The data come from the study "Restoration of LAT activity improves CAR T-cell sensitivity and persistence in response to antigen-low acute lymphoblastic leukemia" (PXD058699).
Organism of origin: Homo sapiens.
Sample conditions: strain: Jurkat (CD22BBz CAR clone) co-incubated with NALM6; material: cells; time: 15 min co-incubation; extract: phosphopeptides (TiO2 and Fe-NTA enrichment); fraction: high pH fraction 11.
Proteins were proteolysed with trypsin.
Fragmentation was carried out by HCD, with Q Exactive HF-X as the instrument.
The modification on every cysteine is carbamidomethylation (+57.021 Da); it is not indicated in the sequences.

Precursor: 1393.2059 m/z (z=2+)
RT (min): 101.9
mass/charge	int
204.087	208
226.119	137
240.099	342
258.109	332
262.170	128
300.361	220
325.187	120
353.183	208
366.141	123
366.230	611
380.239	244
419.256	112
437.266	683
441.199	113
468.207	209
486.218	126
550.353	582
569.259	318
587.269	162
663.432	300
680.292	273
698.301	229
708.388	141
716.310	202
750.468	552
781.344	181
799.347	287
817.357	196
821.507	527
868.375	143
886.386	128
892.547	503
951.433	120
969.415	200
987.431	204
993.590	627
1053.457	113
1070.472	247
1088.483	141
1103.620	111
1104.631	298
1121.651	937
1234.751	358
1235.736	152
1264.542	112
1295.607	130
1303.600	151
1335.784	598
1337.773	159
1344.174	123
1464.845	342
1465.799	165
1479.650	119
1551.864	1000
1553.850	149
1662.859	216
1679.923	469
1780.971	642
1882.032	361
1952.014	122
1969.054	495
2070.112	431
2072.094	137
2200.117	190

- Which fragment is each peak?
  y(3) +SQK[+4.0251] (366.230) | y(4) +A (437.266) | y(5) +L (550.353) | y(6) +L (663.432) | y(7) +S (750.468) | y(8) +A (821.507) | y(9) +A (892.547) | y(10) +T (993.590) | y(11) +Q (1121.651) | y(12) +I (1234.751) | y(13) +T (1335.784) | y(14) +E (1464.845) | y(15) +S (1551.864) | y(16) +Q (1679.923) | y(17) +T (1780.971) | y(18) +T (1882.032) | y(19) +S (1969.054) | y(20) +T (2070.112) | b(2) +EQ (258.109) | b(4) +LD (486.218) | b(5) +T (587.269) | b(6) +E (716.310) | b(7) +T (817.357) | y(2)-NH3 (262.170) | y(4)-H2O (419.256) | y(11)-NH3 (1104.631) | y(19)-NH3 (1952.014) | b(2)-H2O (240.099) | b(3)-H2O (353.183) | b(4)-H2O (468.207) | b(5)-H2O (569.259) | b(6)-H2O (698.301) | b(7)-H2O (799.347) | b(8)-H2O (886.386) | b(9)-H2O (987.431) | b(10)-H2O (1088.483)

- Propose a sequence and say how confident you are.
  EQLDTETSTTQSETIQTAASLLASQK[+4.0251]
Certainty: 0.99

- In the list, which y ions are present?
  y3, y4, y5, y6, y7, y8, y9, y10, y11, y12, y13, y14, y15, y16, y17, y18, y19 and y20.

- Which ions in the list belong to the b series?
  b2, b4, b5, b6 and b7.

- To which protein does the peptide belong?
  Poly(A) polymerase alpha (PAPOLA, P51003), residues 690 to 715.